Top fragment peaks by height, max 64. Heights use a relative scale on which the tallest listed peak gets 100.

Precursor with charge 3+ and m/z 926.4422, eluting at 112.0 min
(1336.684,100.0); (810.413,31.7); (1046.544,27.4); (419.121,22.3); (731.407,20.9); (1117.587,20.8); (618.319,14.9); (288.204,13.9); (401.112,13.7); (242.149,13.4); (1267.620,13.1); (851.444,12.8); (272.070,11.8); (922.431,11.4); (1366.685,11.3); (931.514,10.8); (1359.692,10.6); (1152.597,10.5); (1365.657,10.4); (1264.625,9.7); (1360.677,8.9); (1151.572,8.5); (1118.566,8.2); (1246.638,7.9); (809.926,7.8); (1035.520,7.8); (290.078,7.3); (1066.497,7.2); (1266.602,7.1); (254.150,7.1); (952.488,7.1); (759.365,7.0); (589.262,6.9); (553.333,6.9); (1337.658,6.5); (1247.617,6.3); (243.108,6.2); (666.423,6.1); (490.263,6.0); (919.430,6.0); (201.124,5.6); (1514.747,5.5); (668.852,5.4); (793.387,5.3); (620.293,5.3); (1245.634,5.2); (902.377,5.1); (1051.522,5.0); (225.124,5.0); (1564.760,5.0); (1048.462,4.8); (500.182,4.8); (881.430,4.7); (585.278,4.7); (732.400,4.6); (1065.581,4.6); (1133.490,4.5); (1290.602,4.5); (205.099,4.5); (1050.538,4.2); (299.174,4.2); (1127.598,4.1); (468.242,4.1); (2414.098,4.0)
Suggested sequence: LQM(ox)EAGLC(cam)EEQLNQADSLLQSDIR
Posterior probability: 99%
Modified residues: oxidation on M3 and carbamidomethylation on C8 | Elemental formula: C113H189N33O44S2 | Calculated mass: 2776.3008 Da | Bond coverage: 14 of 23
Annotation:
(1336.684,100.0) = n/a; (810.413,31.7) = n/a; (1046.544,27.4) = y9; (419.121,22.3) = n/a; (731.407,20.9) = y6; (1117.587,20.8) = y10; (618.319,14.9) = y5; (288.204,13.9) = y2; (401.112,13.7) = n/a; (242.149,13.4) = b2; (1267.620,13.1) = n/a; (851.444,12.8) = n/a; (272.070,11.8) = n/a; (922.431,11.4) = n/a; (1366.685,11.3) = n/a; (931.514,10.8) = y8; (1359.692,10.6) = y12; (1152.597,10.5) = n/a; (1365.657,10.4) = n/a; (1264.625,9.7) = n/a; (1360.677,8.9) = n/a; (1151.572,8.5) = n/a; (1118.566,8.2) = n/a; (1246.638,7.9) = y11 M+1; (809.926,7.8) = n/a; (1035.520,7.8) = n/a; (290.078,7.3) = n/a; (1066.497,7.2) = y18++; (1266.602,7.1) = n/a; (254.150,7.1) = n/a; (952.488,7.1) = n/a; (759.365,7.0) = b7; (589.262,6.9) = b5; (553.333,6.9) = n/a; (1337.658,6.5) = n/a; (1247.617,6.3) = n/a; (243.108,6.2) = n/a; (666.423,6.1) = n/a; (490.263,6.0) = y4; (919.430,6.0) = n/a; (201.124,5.6) = n/a; (1514.747,5.5) = n/a; (668.852,5.4) = n/a; (793.387,5.3) = n/a; (620.293,5.3) = n/a; (1245.634,5.2) = y11; (902.377,5.1) = b8-NH3; (1051.522,5.0) = n/a; (225.124,5.0) = b2-NH3; (1564.760,5.0) = n/a; (1048.462,4.8) = b9; (500.182,4.8) = n/a; (881.430,4.7) = n/a; (585.278,4.7) = n/a; (732.400,4.6) = n/a; (1065.581,4.6) = n/a; (1133.490,4.5) = n/a; (1290.602,4.5) = n/a; (205.099,4.5) = n/a; (1050.538,4.2) = n/a; (299.174,4.2) = n/a; (1127.598,4.1) = n/a; (468.242,4.1) = n/a; (2414.098,4.0) = n/a
Looks chimeric with: EC(cam)EVPSSLTPADVFFR/2 at m/z 927.44, with b2 290.078, b3 419.121, y7 851.444, y8 952.488, y10 1152.597, y12 1336.684

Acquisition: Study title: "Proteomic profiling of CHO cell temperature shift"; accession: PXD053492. The origin of the sample is Cricetulus griseus. Sample conditions: strain: CHO-K1 (monoclonal antibody producing); material: cells; medium: SFM-II; treatment: temperature shift to 31 °C. The digest was prepared with trypsin. The instrument was Orbitrap Eclipse, and the fragmentation method was HCD.